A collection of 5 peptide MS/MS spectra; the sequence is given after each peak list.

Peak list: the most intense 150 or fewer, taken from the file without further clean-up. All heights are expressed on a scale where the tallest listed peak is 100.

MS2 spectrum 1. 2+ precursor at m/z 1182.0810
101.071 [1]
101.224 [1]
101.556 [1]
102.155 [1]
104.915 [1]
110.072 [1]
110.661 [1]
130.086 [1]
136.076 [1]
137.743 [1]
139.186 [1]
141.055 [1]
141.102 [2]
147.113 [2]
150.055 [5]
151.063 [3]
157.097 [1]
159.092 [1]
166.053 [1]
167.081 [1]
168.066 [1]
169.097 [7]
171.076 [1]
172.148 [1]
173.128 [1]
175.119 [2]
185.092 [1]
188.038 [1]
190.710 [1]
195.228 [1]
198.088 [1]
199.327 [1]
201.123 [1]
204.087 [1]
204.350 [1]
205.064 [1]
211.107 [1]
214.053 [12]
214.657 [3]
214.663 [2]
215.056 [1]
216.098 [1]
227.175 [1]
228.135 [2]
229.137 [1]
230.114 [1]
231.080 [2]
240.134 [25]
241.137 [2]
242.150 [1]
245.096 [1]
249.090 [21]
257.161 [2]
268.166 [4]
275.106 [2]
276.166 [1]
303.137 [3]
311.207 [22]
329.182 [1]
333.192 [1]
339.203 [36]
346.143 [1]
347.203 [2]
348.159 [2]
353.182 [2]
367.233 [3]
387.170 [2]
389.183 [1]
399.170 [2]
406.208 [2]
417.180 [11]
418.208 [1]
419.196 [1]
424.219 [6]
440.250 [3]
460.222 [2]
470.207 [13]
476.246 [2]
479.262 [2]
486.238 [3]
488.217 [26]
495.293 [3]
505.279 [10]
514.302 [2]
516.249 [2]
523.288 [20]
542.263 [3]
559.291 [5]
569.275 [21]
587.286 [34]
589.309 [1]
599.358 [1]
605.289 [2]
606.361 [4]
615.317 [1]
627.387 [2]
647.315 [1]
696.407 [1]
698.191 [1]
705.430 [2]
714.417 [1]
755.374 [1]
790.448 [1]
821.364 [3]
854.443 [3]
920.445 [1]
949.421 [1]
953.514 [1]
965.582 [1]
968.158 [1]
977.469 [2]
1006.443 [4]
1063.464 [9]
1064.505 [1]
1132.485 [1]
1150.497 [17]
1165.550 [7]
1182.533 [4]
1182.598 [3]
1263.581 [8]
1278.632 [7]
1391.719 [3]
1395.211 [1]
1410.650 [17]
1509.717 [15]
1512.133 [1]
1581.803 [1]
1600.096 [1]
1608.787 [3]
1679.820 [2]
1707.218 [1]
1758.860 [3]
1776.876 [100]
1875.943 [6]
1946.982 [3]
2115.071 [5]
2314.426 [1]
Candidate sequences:
1. TM[Oxidation]PAAVPAVVFLSGGQSEEEATR - 99%
Elemental formula: C101H163N27O36S
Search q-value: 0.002
Precursor neutral mass: 2362.147 Da
Peak assignments: 1776.876 y17; 339.203 PAAV internal; 587.286 b6; 488.217 b5; 240.134 PAA internal; 569.275 b6-18; 249.090 b2; 523.288 b6-64; 1410.650 y13; 1150.497 y11; 1509.717 y14; 470.207 b5-18; 417.180 b4; 1063.464 y10; 1263.581 y12; 169.097 PA internal; 1875.943 y18; 424.219 b5-64; 559.291 a6; 2115.071 y21; 268.166 AVP internal; 1006.443 y9; 367.233 VPAV internal; 1946.982 y19; 854.443 b9; 1758.860 b18; 821.364 y7; 1608.787 y15; 347.203 y3; 399.170 b4-18; 387.170 M[Oxidation]PAA internal; 1679.820 y16; 460.222 a5; 476.246 y4; 605.289 y5; 175.119 y1; 231.080 b2-18; 241.137 PAA internal M+1; 514.302 PAVVF internal; 627.387 PAVVFL internal; 353.182 b4-64; 141.102 PA-28 internal; 953.514 b10; 755.374 b8; 389.183 a4; 346.143 b3; 245.096 M[Oxidation]P internal; 276.166 y2; 201.123 LS internal; 101.071 immonium Q; 185.092 b2-64; 1132.485 y11-18; 790.448 b9-64; 949.421 y8; 216.098 QS internal; 173.128 LS-28 internal; 242.150 AAV internal; 198.088 QS-18 internal

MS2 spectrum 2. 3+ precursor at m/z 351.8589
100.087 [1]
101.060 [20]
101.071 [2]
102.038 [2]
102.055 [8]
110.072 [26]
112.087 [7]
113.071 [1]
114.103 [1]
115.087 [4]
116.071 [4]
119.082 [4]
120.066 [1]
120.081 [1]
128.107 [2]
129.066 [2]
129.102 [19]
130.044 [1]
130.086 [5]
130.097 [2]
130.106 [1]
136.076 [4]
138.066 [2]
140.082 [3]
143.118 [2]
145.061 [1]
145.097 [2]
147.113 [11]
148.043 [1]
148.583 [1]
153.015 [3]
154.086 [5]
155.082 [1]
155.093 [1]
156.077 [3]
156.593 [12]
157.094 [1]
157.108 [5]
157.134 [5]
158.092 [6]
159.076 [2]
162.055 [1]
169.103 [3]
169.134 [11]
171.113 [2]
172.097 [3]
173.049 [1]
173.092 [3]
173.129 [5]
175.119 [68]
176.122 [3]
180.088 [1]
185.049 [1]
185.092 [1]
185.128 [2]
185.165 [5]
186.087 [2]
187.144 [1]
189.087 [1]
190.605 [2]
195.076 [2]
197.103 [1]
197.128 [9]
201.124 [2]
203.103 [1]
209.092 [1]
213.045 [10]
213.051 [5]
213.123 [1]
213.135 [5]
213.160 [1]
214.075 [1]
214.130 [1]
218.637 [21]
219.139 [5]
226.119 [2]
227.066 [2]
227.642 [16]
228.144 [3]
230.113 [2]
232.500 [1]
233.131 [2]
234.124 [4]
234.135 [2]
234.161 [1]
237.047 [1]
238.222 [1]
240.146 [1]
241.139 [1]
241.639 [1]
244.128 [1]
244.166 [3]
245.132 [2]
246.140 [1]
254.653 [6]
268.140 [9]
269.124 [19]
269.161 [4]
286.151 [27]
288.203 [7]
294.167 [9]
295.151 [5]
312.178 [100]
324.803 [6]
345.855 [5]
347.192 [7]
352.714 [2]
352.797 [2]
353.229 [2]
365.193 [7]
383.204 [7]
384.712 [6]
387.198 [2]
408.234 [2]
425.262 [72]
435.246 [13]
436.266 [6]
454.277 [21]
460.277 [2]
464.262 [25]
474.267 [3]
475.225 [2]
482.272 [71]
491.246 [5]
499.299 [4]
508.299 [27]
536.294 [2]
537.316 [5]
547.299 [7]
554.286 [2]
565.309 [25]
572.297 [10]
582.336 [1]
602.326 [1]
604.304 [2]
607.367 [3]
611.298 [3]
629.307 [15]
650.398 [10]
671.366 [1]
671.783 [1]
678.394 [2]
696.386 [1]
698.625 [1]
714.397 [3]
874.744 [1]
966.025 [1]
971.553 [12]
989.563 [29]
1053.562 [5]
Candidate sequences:
1. ERPVM[Oxidation]IHR - 99%
Elemental formula: C44H76N16O12S
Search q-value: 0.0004
Precursor neutral mass: 1052.555 Da
Peak assignments: 312.178 y2; 425.262 y3; 482.272 b4; 175.119 y1; 286.151 b2; 508.299 y4-64; 110.072 immonium H; 565.309 b5-64; 464.262 b4-18; 454.277 a4; 269.124 b2-17; 629.307 b5; 156.593 y2^2+; 169.134 PV-28 internal; 572.297 y4; 268.140 b2-18; 294.167 y2-18; 197.128 PV internal; 102.055 a1; 383.204 b3; 365.193 b3-18; 112.087 immonium R-17; 158.092 y1-17; 384.712 y6^2+; 345.855 precursor-18^3+; 157.108 y1-18; 213.135 y3^2+; 1053.562 precursor; 295.151 y2-17; 176.122 y1 M+1; 611.298 b5-18; 607.367 y5-64; 554.286 y4-18; 352.714 y6-64^2+; 353.229 RPV internal; 678.394 b6-64; 408.234 y3-17; 671.366 y5; 241.639 b4^2+; 157.094 y2^2+ M+1

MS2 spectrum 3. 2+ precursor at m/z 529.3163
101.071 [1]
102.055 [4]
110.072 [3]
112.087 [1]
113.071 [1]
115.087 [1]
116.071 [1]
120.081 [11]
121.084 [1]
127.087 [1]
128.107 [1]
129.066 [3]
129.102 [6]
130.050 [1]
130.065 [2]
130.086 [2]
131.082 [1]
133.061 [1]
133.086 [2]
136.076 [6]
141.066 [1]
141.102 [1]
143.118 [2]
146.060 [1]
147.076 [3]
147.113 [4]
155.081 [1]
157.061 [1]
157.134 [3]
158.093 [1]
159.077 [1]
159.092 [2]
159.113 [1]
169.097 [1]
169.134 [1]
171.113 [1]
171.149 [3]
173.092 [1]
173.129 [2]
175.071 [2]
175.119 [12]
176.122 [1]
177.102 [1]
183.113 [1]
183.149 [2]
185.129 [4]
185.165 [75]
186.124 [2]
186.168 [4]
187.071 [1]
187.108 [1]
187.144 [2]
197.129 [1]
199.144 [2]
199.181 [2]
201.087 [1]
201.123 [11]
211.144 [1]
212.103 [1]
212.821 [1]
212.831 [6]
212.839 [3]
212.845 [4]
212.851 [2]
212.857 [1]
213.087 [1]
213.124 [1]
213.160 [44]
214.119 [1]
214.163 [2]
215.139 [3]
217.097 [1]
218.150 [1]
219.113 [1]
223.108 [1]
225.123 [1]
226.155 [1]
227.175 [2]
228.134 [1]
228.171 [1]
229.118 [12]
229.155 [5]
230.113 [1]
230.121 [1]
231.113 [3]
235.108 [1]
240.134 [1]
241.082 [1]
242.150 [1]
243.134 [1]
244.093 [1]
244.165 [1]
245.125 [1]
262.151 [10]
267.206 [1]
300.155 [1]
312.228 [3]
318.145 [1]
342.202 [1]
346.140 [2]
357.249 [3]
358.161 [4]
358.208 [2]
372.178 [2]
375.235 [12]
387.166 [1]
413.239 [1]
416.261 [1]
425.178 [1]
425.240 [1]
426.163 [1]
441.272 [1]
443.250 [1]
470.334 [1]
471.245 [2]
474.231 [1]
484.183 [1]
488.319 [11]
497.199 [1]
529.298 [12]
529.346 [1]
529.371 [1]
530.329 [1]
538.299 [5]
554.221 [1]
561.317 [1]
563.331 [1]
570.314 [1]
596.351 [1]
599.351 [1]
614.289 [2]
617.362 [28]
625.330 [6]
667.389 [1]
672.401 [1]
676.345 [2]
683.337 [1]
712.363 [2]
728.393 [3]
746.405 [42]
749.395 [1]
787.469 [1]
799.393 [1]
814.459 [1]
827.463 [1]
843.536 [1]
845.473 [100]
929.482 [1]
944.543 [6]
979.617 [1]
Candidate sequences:
1. LVVEEIISR - 99%
Elemental formula: C47H84N12O15
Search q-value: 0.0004
Precursor neutral mass: 1056.618 Da
Peak assignments: 845.473 y7; 185.165 a2; 213.160 b2; 746.405 y6; 617.362 y5; 229.118 VE internal; 175.119 y1; 375.235 y3; 201.123 IS internal; 488.319 y4; 262.151 y2; 944.543 y8; 186.168 a2 M+1; 102.055 immonium E; 358.161 VEE internal; 171.149 VV-28 internal; 215.139 EI-28 internal; 312.228 b3; 728.393 y6-18; 214.163 b2 M+1; 199.144 VV internal; 471.245 VEEI internal; 173.129 IS-28 internal; 227.175 II internal; 199.181 II-28 internal; 372.178 EEI internal; 358.208 y3-17; 243.134 EI internal; 245.125 y2-17; 183.113 IS-18 internal; 827.463 y7-18; 443.250 EIIS internal; 570.314 b5; 112.087 immonium R-17; 158.093 y1-17; 599.351 y5-18; 176.122 y1 M+1; 441.272 b4; 230.121 VE internal M+1; 225.123 EI-18 internal

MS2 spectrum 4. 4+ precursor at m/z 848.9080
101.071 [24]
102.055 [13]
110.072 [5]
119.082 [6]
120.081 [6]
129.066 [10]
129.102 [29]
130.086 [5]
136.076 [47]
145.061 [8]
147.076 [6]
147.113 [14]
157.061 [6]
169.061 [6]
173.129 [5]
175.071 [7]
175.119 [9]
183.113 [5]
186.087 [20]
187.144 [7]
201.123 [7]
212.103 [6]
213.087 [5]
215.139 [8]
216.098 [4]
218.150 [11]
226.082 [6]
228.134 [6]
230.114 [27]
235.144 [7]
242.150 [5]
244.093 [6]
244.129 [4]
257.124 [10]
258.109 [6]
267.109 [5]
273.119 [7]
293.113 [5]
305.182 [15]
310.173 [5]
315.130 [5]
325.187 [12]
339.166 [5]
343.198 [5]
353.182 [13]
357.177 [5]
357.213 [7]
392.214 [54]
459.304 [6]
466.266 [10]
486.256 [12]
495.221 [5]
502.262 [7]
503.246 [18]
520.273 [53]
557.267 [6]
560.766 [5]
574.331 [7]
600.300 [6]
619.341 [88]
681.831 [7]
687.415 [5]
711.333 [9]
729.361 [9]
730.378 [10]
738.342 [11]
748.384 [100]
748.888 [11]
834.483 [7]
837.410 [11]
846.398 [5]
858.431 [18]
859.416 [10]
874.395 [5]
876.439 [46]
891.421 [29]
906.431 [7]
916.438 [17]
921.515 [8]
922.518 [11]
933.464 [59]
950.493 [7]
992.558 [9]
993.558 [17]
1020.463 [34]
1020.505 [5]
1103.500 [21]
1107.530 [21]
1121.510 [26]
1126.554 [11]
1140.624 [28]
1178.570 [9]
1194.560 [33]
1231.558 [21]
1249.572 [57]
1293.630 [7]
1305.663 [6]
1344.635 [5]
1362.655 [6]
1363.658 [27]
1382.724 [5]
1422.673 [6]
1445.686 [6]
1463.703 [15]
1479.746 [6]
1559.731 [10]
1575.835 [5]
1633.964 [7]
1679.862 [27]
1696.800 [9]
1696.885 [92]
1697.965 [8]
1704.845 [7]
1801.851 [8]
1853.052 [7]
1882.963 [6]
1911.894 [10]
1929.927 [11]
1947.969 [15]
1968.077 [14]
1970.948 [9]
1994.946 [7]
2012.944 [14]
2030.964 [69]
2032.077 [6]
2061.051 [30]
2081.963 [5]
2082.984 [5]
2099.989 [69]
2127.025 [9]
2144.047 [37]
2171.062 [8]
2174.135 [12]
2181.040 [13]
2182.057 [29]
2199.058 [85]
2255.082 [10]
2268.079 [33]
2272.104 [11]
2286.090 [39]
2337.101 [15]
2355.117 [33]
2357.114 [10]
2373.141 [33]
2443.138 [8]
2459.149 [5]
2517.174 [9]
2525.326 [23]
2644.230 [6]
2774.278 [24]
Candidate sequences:
1. KDIENQYETQITQIEHEVSSSGQEVQSSAK - 99%
Elemental formula: C141H226N40O57
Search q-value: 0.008
Protein match: Keratin, type I cytoskeletal 9 (KRT9, P35527)
Precursor neutral mass: 3391.603 Da
Peak assignments: 748.384 y7; 619.341 y6; 2199.058 b18; 2099.989 b17; 2030.964 y19; 933.464 y9; 1249.572 b10; 392.214 y4; 520.273 y5; 136.076 immonium Y; 876.439 y8; 2286.090 b19; 2144.047 y20; 1020.463 b8; 1194.560 y12; 2268.079 b19-18; 2355.117 b20-18; 2373.141 b20; 2182.057 b18-18 M+1; 891.421 b7; 129.102 y1-18; 230.114 TQ internal; 1121.510 b9; 101.071 immonium Q; 2774.278 b24; 1107.530 y11; 1231.558 b10-18; 1103.500 b9-18; 186.087 GQ internal; 503.246 y5-17; 858.431 y8-18; 916.438 y9-17; 305.182 y3; 1463.703 b12; 2012.944 y19-18; 147.113 y1; 2181.040 b18-18; 102.055 immonium E; 325.187 TQI-18 internal; 486.256 b4; 2272.104 y21; 1929.927 y18; 218.150 y2; 1559.731 y15; 1911.894 y18-18; 859.416 y8-17; 2255.082 y21-17; 730.378 y7-18; 1970.948 b16; 1696.800 precursor^2+; 711.333 b6-17; 2127.025 y20-17; 2517.174 b22; 215.139 IT internal; 1801.851 y17; 2443.138 b21-17; 2171.062 a18; 145.061 SG internal; 273.119 SGQ internal; 502.262 y5-18; 1704.845 b14; 187.144 IT-28 internal; 681.831 b11^2+; 1293.630 y13; 357.213 b3; 201.123 y2-17; 175.071 SS internal; 1362.655 b11; 258.109 QE internal; 157.061 SS-18 internal; 212.103 TQ-18 internal; 228.134 VQ internal; 600.300 b5; 244.093 EN internal; 1445.686 b12-18; 147.076 SS-28 internal; 1422.673 y14; 226.082 EN-18 internal; 2082.984 b17-18 M+1; 2081.963 b17-18; 1344.635 b11-18; 315.130 GQE internal; 343.198 TQI internal; 267.109 EH internal; 110.072 immonium H; 130.086 y1-17; 242.150 QI internal; 293.113 YE internal; 874.395 b7-17; 1020.505 y10; 495.221 EHEV internal; 310.173 y6^2+; 357.177 IEN internal; 339.166 IEN-18 internal; 216.098 QS internal; 244.129 b2

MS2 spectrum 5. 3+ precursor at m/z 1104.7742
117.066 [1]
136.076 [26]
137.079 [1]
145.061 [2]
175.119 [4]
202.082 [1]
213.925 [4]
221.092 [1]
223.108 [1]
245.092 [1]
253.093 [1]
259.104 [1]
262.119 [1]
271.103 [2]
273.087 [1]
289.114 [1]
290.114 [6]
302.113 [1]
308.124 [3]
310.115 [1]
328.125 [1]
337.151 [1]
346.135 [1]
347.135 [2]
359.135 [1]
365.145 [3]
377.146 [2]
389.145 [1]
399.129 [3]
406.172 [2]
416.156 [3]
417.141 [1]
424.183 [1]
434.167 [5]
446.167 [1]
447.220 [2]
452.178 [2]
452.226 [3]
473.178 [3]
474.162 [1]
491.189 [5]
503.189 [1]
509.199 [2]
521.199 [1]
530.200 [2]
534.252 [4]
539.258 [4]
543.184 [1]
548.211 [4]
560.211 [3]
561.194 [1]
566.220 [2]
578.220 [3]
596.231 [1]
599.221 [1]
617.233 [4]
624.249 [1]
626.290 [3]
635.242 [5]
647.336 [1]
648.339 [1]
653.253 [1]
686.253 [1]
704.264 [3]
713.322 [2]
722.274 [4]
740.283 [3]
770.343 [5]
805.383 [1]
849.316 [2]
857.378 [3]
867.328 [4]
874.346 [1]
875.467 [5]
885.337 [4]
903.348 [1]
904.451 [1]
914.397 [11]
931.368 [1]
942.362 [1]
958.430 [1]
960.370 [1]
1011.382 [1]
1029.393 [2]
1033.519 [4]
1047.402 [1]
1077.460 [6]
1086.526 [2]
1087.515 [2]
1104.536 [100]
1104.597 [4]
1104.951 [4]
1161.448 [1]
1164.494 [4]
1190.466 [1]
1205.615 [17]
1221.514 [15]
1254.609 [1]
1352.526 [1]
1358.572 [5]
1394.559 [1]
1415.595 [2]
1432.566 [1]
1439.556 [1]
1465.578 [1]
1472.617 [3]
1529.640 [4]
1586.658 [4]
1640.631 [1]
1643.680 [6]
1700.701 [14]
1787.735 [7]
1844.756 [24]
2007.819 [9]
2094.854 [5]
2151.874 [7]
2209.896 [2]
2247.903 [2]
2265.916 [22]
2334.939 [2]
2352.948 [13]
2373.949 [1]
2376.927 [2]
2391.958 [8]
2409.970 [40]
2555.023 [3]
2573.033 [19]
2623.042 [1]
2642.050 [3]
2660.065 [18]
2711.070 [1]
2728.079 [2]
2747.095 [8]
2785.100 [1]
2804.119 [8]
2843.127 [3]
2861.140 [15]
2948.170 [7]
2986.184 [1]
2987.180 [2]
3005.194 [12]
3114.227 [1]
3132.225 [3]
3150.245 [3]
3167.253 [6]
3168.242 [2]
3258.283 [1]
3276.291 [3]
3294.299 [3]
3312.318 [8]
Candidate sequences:
1. GSYGSGGSSYGSGGGSYGSGGGGGGHGSYGSGSSSGGYR - 99%
Elemental formula: C133H186N44O57
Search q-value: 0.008
Protein match: Keratin, type II cytoskeletal 1 (KRT1, P04264)
Precursor neutral mass: 3311.301 Da
Peak assignments: 2409.970 y29; 136.076 immonium Y; 1844.756 y22; 2265.916 y27; 2573.033 y30; 2660.065 y31; 1221.514 y13; 1700.701 y20; 2352.948 y28; 3005.194 y36; 914.397 y10; 2007.819 y23; 2391.958 y29-18; 2804.119 y33; 2747.095 y32; 3312.318 precursor; 2948.170 y35; 1787.735 y21; 2151.874 y25; 290.114 b3-18; 1077.460 y11; 1643.680 y19; 770.343 y8; 1358.572 y14; 434.167 b5-18; 2094.854 y24; 491.189 b6-18; 635.242 b8-18; 1164.494 y12; 548.211 b7-18; 1586.658 y18; 1529.640 y17; 885.337 b10-18; 722.274 b9-18; 175.119 y1; 539.258 y5; 626.290 y6; 452.226 y4; 2555.023 y30-18; 740.283 b9; 857.378 y9; 3150.245 y37-18; 2642.050 y31-18; 365.145 b4; 1472.617 y16; 308.124 b3; 2987.180 y36-18; 452.178 b5; 713.322 y7; 1415.595 y15; 2334.939 y28-18; 2247.903 y27-18; 145.061 b2; 509.199 b6; 347.135 b4-18; 566.220 b7; 1029.393 b12-18; 424.183 a5; 653.253 b8; 960.370 b11; 137.079 immonium Y M+1; 221.092 YG internal; 289.114 SGGS internal; 942.362 b11-18; 1465.578 y35-18^2+; 202.082 GSG internal; 259.104 GSGG internal; 1047.402 b12; 337.151 a4; 903.348 b10; 1161.448 b14; 117.066 a2

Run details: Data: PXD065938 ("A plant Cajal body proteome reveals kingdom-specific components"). The sample comes from Nicotiana benthamiana. Proteins were subjected to digestion with trypsin. The peak lists were processed by MaxQuant, which moves fragments of known charge to their 1+ m/z.